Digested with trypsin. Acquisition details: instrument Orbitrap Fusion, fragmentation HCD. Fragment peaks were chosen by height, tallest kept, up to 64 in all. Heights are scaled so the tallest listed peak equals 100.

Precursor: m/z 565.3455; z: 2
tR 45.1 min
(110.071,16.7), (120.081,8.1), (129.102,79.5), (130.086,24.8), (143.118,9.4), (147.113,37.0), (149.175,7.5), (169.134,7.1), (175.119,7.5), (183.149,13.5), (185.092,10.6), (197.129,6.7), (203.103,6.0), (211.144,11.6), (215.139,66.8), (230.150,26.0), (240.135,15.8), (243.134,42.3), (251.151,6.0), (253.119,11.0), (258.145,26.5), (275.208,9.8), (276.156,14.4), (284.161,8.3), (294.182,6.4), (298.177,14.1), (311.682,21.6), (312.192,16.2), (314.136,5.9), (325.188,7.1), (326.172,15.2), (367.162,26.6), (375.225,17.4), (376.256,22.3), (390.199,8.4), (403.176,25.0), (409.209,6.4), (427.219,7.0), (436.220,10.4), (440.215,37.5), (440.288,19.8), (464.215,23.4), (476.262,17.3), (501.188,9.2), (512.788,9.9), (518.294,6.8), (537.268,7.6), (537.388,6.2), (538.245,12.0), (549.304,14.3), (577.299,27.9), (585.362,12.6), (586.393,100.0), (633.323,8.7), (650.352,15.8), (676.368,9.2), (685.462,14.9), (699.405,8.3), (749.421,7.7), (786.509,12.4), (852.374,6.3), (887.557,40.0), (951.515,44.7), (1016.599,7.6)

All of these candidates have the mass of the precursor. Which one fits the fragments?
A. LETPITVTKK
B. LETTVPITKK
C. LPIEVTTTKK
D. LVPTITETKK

Final answer: B, LETTVPITKK. Tally of matched b and y ions: 7 for A, 9 for B, 5 for C and 4 for D.

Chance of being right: 99%
Fragment annotation: 129.102 -> y1-H2O; 130.086 -> y1-NH3; 147.113 -> y1; 215.139 -> a2; 243.134 -> b2; 275.208 -> y2; 294.182 -> internal PIT-H2O; 298.177 -> internal TVP; 312.192 -> internal PIT; 326.172 -> b3-H2O; 376.256 -> y3; 427.219 -> b4-H2O; 440.288 -> internal PITK; 586.393 -> y5; 685.462 -> y6; 786.509 -> y7; 887.557 -> y8; 1016.599 -> y9